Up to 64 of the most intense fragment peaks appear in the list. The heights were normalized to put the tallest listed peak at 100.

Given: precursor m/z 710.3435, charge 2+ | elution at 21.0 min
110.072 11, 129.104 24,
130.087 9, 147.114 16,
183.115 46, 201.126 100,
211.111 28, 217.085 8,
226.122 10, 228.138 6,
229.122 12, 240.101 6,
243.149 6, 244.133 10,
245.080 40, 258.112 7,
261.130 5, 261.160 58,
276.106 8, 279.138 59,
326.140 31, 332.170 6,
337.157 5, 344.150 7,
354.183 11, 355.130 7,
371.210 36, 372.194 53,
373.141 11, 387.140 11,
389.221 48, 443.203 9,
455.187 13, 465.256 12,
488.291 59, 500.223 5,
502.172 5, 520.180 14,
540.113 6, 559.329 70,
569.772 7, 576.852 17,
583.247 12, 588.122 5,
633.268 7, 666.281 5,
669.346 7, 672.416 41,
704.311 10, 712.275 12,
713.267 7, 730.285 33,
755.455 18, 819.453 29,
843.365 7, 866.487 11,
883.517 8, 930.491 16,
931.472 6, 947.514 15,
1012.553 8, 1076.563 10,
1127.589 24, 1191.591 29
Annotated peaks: 129.104 = y1-H2O, 130.087 = y1-NH3, 147.114 = y1, 201.126 = a2, 211.111 = b2-H2O, 217.085 = internal DE-CO, 228.138 = internal VQ, 229.122 = b2, 240.101 = internal EQ-H2O, 243.149 = y2-H2O, 244.133 = y2-NH3, 245.080 = internal DE, 258.112 = internal EQ, 261.130 = internal M(+15.99)L, 261.160 = y2, 276.106 = internal QM(+15.99), 326.140 = b3-H2O, 332.170 = internal M(+15.99)LA, 344.150 = b3, 355.130 = internal DEQ-H2O, 371.210 = y3-H2O, 372.194 = y3-NH3, 373.141 = internal DEQ, 389.221 = y3, 455.187 = b4-H2O, 488.291 = y4, 520.180 = internal DEQM(+15.99), 559.329 = y5, 583.247 = b5-H2O, 672.416 = y6, 730.285 = b6-H2O, 755.455 = y7-CH4SO, 819.453 = y7, 843.365 = b7-H2O, 883.517 = y8-CH4SO, 930.491 = y8-NH3, 947.514 = y8, 1012.553 = y9-CH4SO, 1076.563 = y9, 1127.589 = y10-CH4SO, 1191.591 = y10
Peptide call: EVDEQM(+15.99)LAVQNK, 0.99
Modified residues: oxidation on M6 | Molecular formula: C58H98N16O23S | Calculated mass: 1418.6711 Da | Error: +0.9 ppm | Explained intensity: 77% | Bond coverage: 10 of 11 | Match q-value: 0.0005 | Organism: Drosophila melanogaster | Order not shown by the fragments: E1-V2

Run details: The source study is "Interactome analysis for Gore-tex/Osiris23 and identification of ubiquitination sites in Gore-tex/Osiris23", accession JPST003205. The specimen is from Drosophila melanogaster. The digesting enzyme was trypsin.